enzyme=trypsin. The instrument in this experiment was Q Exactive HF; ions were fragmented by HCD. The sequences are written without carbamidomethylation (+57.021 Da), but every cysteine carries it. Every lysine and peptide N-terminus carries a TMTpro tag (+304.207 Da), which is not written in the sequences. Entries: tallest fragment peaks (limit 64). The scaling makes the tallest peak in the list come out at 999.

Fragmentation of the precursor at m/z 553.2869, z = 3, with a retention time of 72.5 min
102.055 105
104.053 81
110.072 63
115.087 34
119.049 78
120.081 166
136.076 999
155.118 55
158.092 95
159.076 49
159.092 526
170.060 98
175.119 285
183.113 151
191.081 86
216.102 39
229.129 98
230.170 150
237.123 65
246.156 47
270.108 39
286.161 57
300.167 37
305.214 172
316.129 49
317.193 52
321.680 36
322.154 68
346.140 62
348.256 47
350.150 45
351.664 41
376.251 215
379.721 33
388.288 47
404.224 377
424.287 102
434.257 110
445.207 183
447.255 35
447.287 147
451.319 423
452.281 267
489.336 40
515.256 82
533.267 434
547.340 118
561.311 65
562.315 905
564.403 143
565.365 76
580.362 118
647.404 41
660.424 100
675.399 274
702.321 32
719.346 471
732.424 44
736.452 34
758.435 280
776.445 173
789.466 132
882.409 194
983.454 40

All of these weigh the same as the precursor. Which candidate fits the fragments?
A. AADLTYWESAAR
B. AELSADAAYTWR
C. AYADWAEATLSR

Answer: A
Ion matches (b and y): 13 for A, 4 for B and 2 for C.

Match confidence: near certain
Peak annotations: 102.06 is E immonium; 136.08 is Y immonium; 158.09 is y1-NH3; 159.08 is int. SA; 159.09 is W immonium; 175.12 is y1; 229.13 is y2-NH3; 246.16 is y2; 300.17 is y3-NH3; 305.21 is whole tag; 316.13 is int. WE; 317.19 is y3; 322.15 is int. YW-CO; 348.26 is a1; 350.15 is int. YW; 351.66 is y6-NH3^2+; 376.25 is b1; 404.22 is y4; 447.29 is b2; 515.26 is y5-H2O; 533.27 is y5; 562.32 is b3; 647.40 is a4; 675.40 is b4; 702.32 is y6-NH3; 719.35 is y6; 758.44 is b5-H2O; 776.45 is b5; 882.41 is y7; 983.45 is y8